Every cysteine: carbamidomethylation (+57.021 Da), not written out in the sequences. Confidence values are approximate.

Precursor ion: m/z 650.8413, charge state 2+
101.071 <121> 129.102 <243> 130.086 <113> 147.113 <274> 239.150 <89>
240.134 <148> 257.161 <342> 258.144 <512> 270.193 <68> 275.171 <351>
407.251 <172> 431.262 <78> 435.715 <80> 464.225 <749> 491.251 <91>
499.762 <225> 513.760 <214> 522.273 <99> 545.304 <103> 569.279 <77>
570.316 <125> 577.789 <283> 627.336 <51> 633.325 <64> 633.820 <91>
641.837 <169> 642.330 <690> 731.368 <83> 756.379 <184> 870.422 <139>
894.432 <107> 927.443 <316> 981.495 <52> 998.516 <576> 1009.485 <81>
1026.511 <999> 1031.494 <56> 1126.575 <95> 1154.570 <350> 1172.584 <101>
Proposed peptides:
- RLHYGENGVQK - 0.99
Formula: C56H89N19O17
Share of listed intensity explained: 89%
Backbone bonds with an ion: 9 of 10
Source protein: Semenogelin-1 (SEMG1, P04279)
Order taken from the database: R1-L2
Identified fragments:
101.071  imm(Q)
129.102  y1-H2O+
130.086  y1-NH3+
147.113  y1+
257.161  y2-H2O+
258.144  y2-NH3+
270.193  b2+
275.171  y2+
407.251  b3+
431.262  y4+
435.715  b7++
464.225  b8++
513.760  b9++
545.304  y5+
569.279  b10-NH3++
570.316  b4+
577.789  b10++
627.336  b5+
641.837  parent-H2O++
642.330  parent-NH3++
731.368  y7+
756.379  b6+
870.422  b7+
894.432  y8+
927.443  b8+
998.516  a9+
1009.485  b9-NH3+
1026.511  b9+
1031.494  y9+
1126.575  a10+
1154.570  b10+

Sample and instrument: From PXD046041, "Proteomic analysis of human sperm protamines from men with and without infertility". Organism: Homo sapiens. Experimental condition: material: sperm; extract: acid-extracted protamines, gel bands of protamine 1 and 2. The proteins had been digested by trypsin. Data were collected on Orbitrap Fusion Lumos.